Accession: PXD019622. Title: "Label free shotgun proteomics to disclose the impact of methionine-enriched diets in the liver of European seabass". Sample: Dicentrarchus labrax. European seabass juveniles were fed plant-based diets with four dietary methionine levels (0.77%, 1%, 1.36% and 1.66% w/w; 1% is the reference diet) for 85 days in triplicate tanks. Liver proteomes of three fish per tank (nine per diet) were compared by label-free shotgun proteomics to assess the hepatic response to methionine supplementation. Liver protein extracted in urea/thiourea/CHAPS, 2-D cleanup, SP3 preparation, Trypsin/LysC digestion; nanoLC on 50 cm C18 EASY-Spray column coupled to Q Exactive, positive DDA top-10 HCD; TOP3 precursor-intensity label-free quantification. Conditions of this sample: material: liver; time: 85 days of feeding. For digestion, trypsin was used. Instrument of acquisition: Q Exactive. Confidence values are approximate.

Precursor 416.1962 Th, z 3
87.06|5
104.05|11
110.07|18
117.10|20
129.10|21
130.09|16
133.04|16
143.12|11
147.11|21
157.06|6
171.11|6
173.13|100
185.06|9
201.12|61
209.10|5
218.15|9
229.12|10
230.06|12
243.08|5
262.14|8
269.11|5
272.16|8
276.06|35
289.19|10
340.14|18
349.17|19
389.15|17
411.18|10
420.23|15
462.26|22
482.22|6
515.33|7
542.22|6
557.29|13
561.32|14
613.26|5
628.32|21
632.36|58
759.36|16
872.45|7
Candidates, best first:
  VC(+57.02)DLMAHMAAK: near certain
PTMs: carbamidomethylation on C2; Monoisotopic mass: 1245.5668 Da; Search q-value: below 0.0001; Measured neutral mass: 1245.567 Da
Fragment matches: Imm-M at 104.05 | Imm-H at 110.07 | y1-18 at 129.10 | y1-17 at 130.09 | Imm-C(cam) at 133.04 | y1 at 147.11 | y2-17 at 201.12 | y2 at 218.15 | y3-17 at 272.16 | y3 at 289.19 | int MAH at 340.14 | int C(+57.02)DL at 389.15 | int AHMA at 411.18 | y4 at 420.23 | y5 at 557.29 | y6 at 628.32 | y7 at 759.36 | y8 at 872.45
Probably co-isolated: SLAVLSDK [z=2] - y2 at 262.14 | y3 at 349.17 | y4 at 462.26 | y5 at 561.32 | y6 at 632.36